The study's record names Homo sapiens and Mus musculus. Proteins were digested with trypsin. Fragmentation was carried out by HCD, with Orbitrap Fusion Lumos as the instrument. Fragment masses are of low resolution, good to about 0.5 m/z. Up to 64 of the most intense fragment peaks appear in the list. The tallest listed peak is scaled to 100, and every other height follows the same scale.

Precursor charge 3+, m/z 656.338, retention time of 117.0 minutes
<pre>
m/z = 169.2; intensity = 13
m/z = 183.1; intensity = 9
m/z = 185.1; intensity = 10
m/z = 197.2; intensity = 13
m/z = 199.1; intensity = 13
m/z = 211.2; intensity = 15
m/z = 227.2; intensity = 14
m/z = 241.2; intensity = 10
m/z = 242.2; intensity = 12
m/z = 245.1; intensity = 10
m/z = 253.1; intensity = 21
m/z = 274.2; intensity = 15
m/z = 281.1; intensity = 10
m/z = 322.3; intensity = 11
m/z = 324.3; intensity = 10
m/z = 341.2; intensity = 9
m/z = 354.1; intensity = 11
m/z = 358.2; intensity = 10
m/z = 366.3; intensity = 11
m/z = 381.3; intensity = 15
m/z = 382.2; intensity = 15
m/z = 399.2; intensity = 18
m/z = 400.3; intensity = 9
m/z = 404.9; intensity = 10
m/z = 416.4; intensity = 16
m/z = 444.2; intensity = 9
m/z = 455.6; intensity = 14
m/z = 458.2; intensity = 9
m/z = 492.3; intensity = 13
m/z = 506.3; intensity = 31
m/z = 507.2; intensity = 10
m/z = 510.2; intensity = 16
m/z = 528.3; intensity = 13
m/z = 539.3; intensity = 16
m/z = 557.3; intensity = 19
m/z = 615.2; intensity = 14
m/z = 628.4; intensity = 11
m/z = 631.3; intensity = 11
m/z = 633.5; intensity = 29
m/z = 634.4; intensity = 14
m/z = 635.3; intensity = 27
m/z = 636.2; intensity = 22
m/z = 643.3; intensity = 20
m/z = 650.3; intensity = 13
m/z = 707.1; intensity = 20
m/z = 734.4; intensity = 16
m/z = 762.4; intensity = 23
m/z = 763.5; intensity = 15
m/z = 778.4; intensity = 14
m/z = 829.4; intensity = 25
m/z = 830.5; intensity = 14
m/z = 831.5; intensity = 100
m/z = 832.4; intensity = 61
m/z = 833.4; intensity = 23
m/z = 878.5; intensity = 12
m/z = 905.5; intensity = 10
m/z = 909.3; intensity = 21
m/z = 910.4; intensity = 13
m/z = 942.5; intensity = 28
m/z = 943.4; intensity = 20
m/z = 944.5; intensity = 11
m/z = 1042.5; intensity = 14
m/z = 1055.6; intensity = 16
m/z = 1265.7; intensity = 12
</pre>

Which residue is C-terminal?
R = arginine.

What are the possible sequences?
C(+125.05)PTQFPLILWHPYAR - 0.99

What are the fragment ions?
mz,ion
322.3,y5^2
399.2,a3
506.3,y4
507.2,y4+i
528.3,y8^2
633.5,y10^2
643.3,y5
707.1,y11^2
829.4,y6
830.5,y6+i
942.5,y7
943.4,y7+i
1055.6,y8
1265.7,y10

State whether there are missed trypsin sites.
No site was missed.

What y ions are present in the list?
y4, y5, y6, y7, y8, y10 and y11.

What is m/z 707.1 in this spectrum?
The ion y11^2 gives the peak at m/z 707.1; it corresponds to the last 11 residues (FPLILWHPYAR), charge 2+.

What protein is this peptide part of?
Protein Niban 2 (NIBAN2, Q96TA1, Homo sapiens), residues 154 to 168 (other genes whose proteins hold it: 1).